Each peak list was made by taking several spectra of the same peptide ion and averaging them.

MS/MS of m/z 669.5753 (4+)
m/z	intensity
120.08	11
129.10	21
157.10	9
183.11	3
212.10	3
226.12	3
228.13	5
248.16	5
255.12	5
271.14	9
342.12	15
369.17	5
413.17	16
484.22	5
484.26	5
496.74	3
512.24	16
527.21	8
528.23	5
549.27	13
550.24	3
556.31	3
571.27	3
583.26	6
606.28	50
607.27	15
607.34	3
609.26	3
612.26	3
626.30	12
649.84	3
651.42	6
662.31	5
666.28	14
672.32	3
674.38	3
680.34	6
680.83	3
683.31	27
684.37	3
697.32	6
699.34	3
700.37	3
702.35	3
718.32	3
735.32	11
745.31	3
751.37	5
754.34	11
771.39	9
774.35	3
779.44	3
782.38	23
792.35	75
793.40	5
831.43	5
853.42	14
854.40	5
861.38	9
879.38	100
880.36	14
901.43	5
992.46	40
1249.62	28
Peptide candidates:
#1 GVNPDEAVAFGAAVQGSILSGEGGDETK (99%)
Calculated monoisotopic mass: 2674.2722 Da; Backbone bonds with an ion: 14 of 27; Order taken from the database: G1-V2, P4-E6, F10-Q15, G16-I18, G24-E26, T27-K28
Peak annotations:
879.38: y9
792.35: y8
606.28: y6
992.46: y10
1249.62: y13
683.31: b7
782.38: b8
129.10: a2
413.17: internal-PDEA
512.24: internal-PDEAV
853.42: b9
666.28: b7-NH3
549.27: y5
735.32: y7
271.14: b3
861.38: y9-H2O
157.10: b2
680.34: y14-H2O^2
228.13: internal-VQ
248.16: y2
212.10: internal-NP
496.74: y10^2
612.26: b6
680.83: y14-NH3^2
774.35: y8-H2O

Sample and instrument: The sample material stems from Zea mays. Precursor fragmentation: CID.